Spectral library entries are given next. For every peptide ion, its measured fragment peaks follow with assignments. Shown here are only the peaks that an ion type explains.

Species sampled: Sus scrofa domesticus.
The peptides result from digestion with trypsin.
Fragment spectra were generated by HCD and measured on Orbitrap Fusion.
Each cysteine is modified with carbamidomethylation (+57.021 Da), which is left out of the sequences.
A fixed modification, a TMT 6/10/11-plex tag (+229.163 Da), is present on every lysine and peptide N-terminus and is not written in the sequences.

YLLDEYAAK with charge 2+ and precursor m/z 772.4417
mz[230.170] = 100 (cleaved tag)
mz[365.239] = 12 (a1)
mz[376.276] = 47 (y1)
mz[393.234] = 37 (b1)
mz[447.313] = 19 (y2)
mz[478.323] = 8 (a2)
mz[506.318] = 22 (b2)
mz[518.350] = 13 (y3)
mz[619.401] = 9 (b3)
mz[681.413] = 13 (y4)
mz[734.429] = 32 (b4)
mz[810.455] = 16 (y5)
mz[863.471] = 12 (b5)
mz[925.482] = 12 (y6)
mz[1026.533] = 10 (b6)
mz[1038.566] = 12 (y7)
mz[1097.569] = 9 (b7)
mz[1151.652] = 9 (y8)
ID confidence: 0.99

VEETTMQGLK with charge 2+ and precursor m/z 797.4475
mz[230.170] = 100 (cleaved tag)
mz[301.243] = 14 (a1)
mz[329.238] = 21 (b1)
mz[376.275] = 43 (y1)
mz[458.280] = 17 (b2)
mz[489.359] = 7 (y2)
mz[546.380] = 26 (y3)
mz[587.321] = 13 (b3)
mz[674.439] = 9 (y4)
mz[688.371] = 11 (b4)
mz[788.935] = 12 (precursor-NH3 2+)
mz[789.421] = 13 (b5)
mz[805.479] = 11 (y5)
mz[920.457] = 8 (b6)
mz[1007.571] = 9 (y7)
mz[1048.515] = 8 (b7)
mz[1105.534] = 10 (b8)
ID confidence: 0.99